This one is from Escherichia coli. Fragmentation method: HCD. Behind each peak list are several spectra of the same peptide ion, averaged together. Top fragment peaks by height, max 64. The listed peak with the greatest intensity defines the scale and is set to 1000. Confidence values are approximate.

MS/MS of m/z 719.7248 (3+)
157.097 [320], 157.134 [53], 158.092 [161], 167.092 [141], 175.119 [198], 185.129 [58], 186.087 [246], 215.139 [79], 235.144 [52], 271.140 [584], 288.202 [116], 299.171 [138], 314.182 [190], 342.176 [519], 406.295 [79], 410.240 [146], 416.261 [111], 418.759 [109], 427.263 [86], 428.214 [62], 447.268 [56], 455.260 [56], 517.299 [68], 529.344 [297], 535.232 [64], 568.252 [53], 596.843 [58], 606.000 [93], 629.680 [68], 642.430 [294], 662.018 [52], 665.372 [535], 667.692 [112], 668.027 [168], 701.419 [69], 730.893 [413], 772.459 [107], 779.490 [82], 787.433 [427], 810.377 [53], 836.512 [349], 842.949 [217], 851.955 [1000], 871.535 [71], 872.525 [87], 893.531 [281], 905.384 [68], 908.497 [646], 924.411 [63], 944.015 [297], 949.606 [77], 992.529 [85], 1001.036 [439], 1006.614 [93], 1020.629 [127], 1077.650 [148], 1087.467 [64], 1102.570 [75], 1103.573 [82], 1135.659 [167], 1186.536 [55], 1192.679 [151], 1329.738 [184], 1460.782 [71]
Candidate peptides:
* GVNAIELMHDAIGH[Carbamidomethyl]ILQLR - high, 95%
Chemical formula: C94H157N29O27S; Monoisotopic mass: 2156.1524 Da; From protein: Acetylornithine deacetylase (argE, P23908); Order not fixed by the main ion series: G1-V2
Annotated peaks:
157.097  b2
157.134  AI-CO internal
158.092  y1-NH3
175.119  y1
185.129  AI internal
186.087  NA internal
271.140  b3
288.202  y2
299.171  NAI internal
314.182  a4
342.176  b4
416.261  y3
418.759  y6^2+
427.263  a5
428.214  NAIE internal
447.268  y7^2+
455.260  b5
529.344  y4
596.843  y10^2+
629.680  y16^3+
642.430  y5
665.372  y11^2+
667.692  y17^3+
668.027  y17^3+ M+1
730.893  y12^2+
787.433  y13^2+
836.512  y6
842.949  y14-H2O^2+
851.955  y14^2+
893.531  y7
908.497  y15^2+
944.015  y16^2+
992.529  y17-NH3^2+
1001.036  y17^2+
1006.614  y8
1077.650  y9
1192.679  y10
1329.738  y11
1460.782  y12